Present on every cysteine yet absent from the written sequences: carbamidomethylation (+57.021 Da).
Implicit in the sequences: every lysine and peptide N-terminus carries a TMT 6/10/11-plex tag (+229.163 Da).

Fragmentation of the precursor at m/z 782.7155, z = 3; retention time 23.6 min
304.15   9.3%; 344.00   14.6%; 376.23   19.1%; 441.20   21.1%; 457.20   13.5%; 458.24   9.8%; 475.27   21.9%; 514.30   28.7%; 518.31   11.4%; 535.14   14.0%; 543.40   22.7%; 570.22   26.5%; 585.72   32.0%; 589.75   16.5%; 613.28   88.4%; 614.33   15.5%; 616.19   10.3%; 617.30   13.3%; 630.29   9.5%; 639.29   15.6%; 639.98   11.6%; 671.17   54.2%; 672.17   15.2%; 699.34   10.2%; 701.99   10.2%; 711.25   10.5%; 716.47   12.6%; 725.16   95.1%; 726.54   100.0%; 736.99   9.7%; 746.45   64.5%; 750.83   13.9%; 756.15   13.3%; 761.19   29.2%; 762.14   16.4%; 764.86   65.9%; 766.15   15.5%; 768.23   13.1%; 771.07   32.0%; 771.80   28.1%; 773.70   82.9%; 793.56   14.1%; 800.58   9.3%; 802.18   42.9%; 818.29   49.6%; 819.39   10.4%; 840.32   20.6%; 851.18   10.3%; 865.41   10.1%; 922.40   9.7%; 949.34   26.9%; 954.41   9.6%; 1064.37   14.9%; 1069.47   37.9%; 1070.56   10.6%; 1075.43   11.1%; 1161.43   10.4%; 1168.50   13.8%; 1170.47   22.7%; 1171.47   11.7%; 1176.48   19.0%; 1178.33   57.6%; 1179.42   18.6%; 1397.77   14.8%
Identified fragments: 304.15 [y2+]; 441.20 [y3+]; 570.22 [y4+]; 671.17 [y5+]; 802.18 [y6+]; 949.34 [y7+]; 475.27 [y7++]; 1064.37 [y8+]; 1178.33 [y9+]; 589.75 [y9++]; 639.29 [y10++]; 344.00 [b1+]; 514.30 [b3+]; 613.28 [b4+]; 726.54 [b5+]; 840.32 [b6+]; 954.41 [b7+]; 1069.47 [b8+]; 1168.50 [b9+]; 1397.77 [b11+]; 699.34 [b11++]; 614.33 [b4+ iso1]; 672.17 [y5+ iso1]; 1070.56 [b8+ iso1]; 1179.42 [y9+ iso1]
ID: NGLVINNDVNDFMTEHER
Probability correct: 99%
Share of listed intensity explained: 45%; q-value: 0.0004; Species: Homo sapiens

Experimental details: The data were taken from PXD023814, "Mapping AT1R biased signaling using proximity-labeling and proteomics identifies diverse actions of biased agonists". This sample is of Homo sapiens origin. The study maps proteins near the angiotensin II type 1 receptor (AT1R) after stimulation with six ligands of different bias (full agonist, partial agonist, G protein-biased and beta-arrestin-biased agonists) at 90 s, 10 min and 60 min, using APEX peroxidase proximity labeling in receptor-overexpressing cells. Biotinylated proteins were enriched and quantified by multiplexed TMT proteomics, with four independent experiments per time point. Experimental condition: material: cells (streptavidin-enriched proximity-labeled proteins); genotype: doxycycline-inducible AT1R-APEX overexpression; extract: biotin-streptavidin enrichment; method: TMT multiplexed labeling, Orbitrap. Proteins were digested with trypsin. Precursor fragmentation: CID. Fragment masses are of low resolution, good to about 0.5 m/z.